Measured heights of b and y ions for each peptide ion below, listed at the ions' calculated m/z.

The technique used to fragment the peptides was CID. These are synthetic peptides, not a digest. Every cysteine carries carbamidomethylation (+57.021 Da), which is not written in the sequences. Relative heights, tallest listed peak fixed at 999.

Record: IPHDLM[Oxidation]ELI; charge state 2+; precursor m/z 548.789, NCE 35
(245.186 40) y_2
(348.203 20) b_3
(374.229 20) y_3
(426.700 430) b_7 2+
(463.230 20) b_4
(483.242 999) b_8 2+
(492.247 30) y_8 2+
(521.264 50) y_4
(576.314 20) b_5
(723.349 70) b_6
(852.392 370) b_7
(965.476 300) b_8

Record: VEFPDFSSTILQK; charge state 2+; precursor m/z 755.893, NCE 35
(229.118 50) b_2
(376.187 90) b_3
(388.255 40) y_3
(501.340 20) y_4
(568.303 180) y_10 2+
(588.266 20) b_5
(602.387 20) y_5
(641.838 999) y_11 2+
(689.419 40) y_6
(706.359 10) y_12 2+
(735.335 50) b_6
(776.451 80) y_7
(822.367 20) b_7
(923.520 40) y_8
(1038.547 30) y_9
(1123.531 40) b_10
(1135.599 509) y_10
(1236.615 30) b_11
(1282.668 100) y_11
(1364.673 30) b_12

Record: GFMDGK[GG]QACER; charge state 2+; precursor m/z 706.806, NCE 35
(205.097 20) b_2
(304.162 130) y_2
(336.138 40) b_3
(451.165 130) b_4
(453.217 40) y_6 2+
(464.192 589) y_3
(481.727 330) y_7 2+
(508.186 20) b_5
(535.229 669) y_4
(539.241 370) y_8 2+
(604.761 999) y_9 2+
(663.288 889) y_5
(678.295 290) y_10 2+
(750.324 350) b_6
(878.383 260) b_7
(905.426 160) y_6
(949.420 270) b_8
(962.447 709) y_7
(1077.474 380) y_8
(1109.450 100) b_9
(1208.515 80) y_9
(1238.493 130) b_10

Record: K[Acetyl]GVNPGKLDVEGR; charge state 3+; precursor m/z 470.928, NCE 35
(175.119 10) y_1
(228.134 190) b_2
(230.629 20) y_4 2+
(232.140 320) y_2
(269.653 10) b_5 2+
(298.164 30) b_6 2+
(327.203 430) b_3
(344.685 70) y_6 2+
(361.183 240) y_3
(362.211 80) b_7 2+
(408.732 130) y_7 2+
(418.753 260) b_8 2+
(437.243 80) y_8 2+
(441.246 480) b_4
(460.251 509) y_4
(476.267 70) b_9 2+
(485.769 909) y_9 2+
(525.801 40) b_10 2+
(538.298 20) b_5
(542.791 669) y_10 2+
(575.278 739) y_5
(590.322 120) b_11 2+
(592.325 619) y_11 2+
(595.320 310) b_6
(620.836 999) y_12 2+
(688.362 629) y_6
(723.415 190) b_7
(816.457 40) y_7
(836.499 20) b_8
(873.479 20) y_8
(951.526 20) b_9
(970.532 30) y_9

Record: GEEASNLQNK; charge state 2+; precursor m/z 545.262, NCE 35
(187.071 339) b_2
(261.156 584) y_2
(316.114 302) b_3
(352.190 94) y_6 2+
(387.151 415) b_4
(387.709 38) y_7 2+
(389.214 509) y_3
(452.230 773) y_8 2+
(474.183 226) b_5
(502.298 302) y_4
(588.226 226) b_6
(616.341 245) y_5
(701.310 170) b_7
(703.373 999) y_6
(774.410 905) y_7
(829.369 57) b_8
(903.453 358) y_8
(943.412 207) b_9

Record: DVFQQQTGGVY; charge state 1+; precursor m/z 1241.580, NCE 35
(490.230 10) b_4
(618.288 30) b_5
(624.299 40) y_6
(746.347 80) b_6
(752.357 40) y_7
(847.394 110) b_7
(880.416 40) y_8
(904.416 80) b_8
(961.437 160) b_9
(1027.484 60) y_9
(1060.506 999) b_10